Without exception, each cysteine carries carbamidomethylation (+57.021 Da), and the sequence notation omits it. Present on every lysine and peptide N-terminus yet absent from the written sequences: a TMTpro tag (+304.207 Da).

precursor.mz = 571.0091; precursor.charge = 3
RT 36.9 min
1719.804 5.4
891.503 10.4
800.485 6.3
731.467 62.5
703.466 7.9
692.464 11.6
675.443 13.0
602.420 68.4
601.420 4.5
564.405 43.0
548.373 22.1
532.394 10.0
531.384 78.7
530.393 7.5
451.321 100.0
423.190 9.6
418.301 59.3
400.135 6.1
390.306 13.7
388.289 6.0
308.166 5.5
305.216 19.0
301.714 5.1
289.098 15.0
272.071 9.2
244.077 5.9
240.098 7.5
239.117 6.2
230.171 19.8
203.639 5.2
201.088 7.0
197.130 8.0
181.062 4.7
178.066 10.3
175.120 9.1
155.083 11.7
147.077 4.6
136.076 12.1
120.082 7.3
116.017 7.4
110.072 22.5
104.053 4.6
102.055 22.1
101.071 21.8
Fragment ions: 451.321 y1 +K, 564.405 y2 +L, 692.464 y3 +Q, 418.301 b1 +L, 531.384 b2 +I, 602.420 b3 +A, 731.467 b4 +E, 891.503 b5 +C, 675.443 y3-17, 390.306 a1, 703.466 a4, 201.088 internal-AE, 289.098 internal-CQ, 101.071 Q immonium, 102.055 E immonium, 305.216 whole tag
Shortlist:
#1 LIAECQQLK [firm]
Mods: only the fixed ones; Monoisotopic mass: 1709.9995 Da; Error: +3.5 ppm; Bond coverage: 8 of 8; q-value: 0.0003; Organism: Mus musculus; Order not shown by the fragments: none

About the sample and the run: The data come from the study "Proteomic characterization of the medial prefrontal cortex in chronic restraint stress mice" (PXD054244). Material from Mus musculus was analysed. Sample details: material: medial prefrontal cortex. The proteins underwent trypsin digestion. Run on Orbitrap Fusion Lumos.